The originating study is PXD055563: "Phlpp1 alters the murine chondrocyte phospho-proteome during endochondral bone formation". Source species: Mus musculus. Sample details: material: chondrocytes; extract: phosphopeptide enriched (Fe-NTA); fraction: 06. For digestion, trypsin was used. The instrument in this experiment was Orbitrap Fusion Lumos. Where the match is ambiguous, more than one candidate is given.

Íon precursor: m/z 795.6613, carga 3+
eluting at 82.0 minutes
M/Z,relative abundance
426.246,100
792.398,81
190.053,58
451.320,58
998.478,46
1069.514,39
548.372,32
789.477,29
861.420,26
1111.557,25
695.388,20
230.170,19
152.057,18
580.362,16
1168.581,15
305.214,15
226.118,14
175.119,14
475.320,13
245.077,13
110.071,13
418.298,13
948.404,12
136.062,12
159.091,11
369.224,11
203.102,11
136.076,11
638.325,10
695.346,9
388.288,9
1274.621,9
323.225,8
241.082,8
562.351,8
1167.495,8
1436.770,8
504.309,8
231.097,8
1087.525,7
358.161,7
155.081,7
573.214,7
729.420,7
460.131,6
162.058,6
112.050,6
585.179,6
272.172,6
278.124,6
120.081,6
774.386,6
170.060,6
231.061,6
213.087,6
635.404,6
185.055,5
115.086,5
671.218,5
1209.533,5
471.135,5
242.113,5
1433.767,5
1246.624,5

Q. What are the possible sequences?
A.
1. (+42.01)-M(+15.99)DDDNLDELVAHS(+79.97)PGPDGPPR, probability 0.99

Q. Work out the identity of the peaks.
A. 110.071: imm. H, 155.081: PG internal, 162.058: a1+, 175.119: y1+, 190.053: b1+, 213.087: PD internal, 231.061: DD internal, 241.082: b2-CH4SO+, 245.077: DE internal, 272.172: y2+, 358.161: LDE internal, 369.224: y3+, 426.246: y4+, 460.131: DDDN internal, 471.135: b4-CH4SO+, 585.179: b5-CH4SO+, 638.325: y6+, 695.346: y7+, 774.386: y8-H2O+, 792.398: y8+, 861.420: y9-H3PO4+, 998.478: y10-H3PO4+, 1069.514: y11-H3PO4+, 1167.495: y11+, 1168.581: y12-H3PO4+

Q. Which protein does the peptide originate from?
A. PHD and RING finger domain-containing protein 1 (Phrf1, A6H619), residues 1 to 21.

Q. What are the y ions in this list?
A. y1, y2, y3, y4, y6, y7, y8 and y11.